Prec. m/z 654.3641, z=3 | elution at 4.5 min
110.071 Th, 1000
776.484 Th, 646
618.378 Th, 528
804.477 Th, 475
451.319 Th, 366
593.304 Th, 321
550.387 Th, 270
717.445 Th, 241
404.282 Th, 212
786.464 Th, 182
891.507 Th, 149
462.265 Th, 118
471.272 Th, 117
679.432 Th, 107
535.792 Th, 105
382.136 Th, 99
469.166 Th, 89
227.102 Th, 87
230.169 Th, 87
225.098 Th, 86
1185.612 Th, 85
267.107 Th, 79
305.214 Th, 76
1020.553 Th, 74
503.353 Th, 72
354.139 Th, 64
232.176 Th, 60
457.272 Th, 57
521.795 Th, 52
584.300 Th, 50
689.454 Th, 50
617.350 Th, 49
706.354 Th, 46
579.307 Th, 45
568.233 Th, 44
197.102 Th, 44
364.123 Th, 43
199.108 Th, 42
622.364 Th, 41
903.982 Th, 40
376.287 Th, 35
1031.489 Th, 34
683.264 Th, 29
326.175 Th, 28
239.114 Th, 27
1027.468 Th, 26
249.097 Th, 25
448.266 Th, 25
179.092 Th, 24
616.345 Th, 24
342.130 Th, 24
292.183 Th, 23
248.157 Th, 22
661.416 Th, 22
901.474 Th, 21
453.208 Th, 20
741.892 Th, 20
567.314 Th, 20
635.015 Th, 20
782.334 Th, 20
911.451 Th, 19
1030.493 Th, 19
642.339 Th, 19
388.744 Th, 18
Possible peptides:
1) [TMTpro]-VVDVSHEDPEVK[TMTpro] | confident
Specificity: one end was not made by the enzyme
Stretches of unproven order: none
Matched peaks: 110.071 = imm(H) | 197.102 = int SH-CO | 199.108 = int PE-CO | 225.098 = int SH | 227.102 = int PE | 239.114 = int HE-CO | 249.097 = int HE-H2O | 267.107 = int HE | 305.214 = whole tag | 342.130 = int EDP | 354.139 = int SHE | 364.123 = int HED-H2O | 376.287 = a1 | 382.136 = int HED | 388.744 = y4^2+ | 404.282 = b1 | 451.319 = y1 | 453.208 = int VSHE | 462.265 = b6-H2O^2+ | 469.166 = int SHED | 471.272 = b6^2+ | 503.353 = b2 | 535.792 = b7^2+ | 550.387 = y2 | 579.307 = y7^2+ | 584.300 = b8-H2O^2+ | 593.304 = b8^2+ | 618.378 = b3 | 661.416 = y3-H2O | 679.432 = y3 | 689.454 = a4 | 706.354 = b10^2+ | 717.445 = b4 | 776.484 = y4 | 786.464 = b5-H2O | 804.477 = b5 | 891.507 = y5 | 1020.553 = y6 | 1185.612 = b8

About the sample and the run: organism=Homo sapiens. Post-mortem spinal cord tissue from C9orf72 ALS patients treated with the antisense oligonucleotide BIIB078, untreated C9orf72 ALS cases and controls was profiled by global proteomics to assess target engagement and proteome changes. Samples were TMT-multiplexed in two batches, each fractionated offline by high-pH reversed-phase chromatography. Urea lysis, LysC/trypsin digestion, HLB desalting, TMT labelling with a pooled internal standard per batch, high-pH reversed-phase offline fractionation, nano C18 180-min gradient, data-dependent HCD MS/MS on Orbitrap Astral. Recorded for this sample: run type: fraction series; material: spinal cord tissue; extract: high-pH reversed-phase peptide fraction; fraction: 55. The digestion used trypsin. Precursors were fragmented using HCD; instrument: Orbitrap Astral.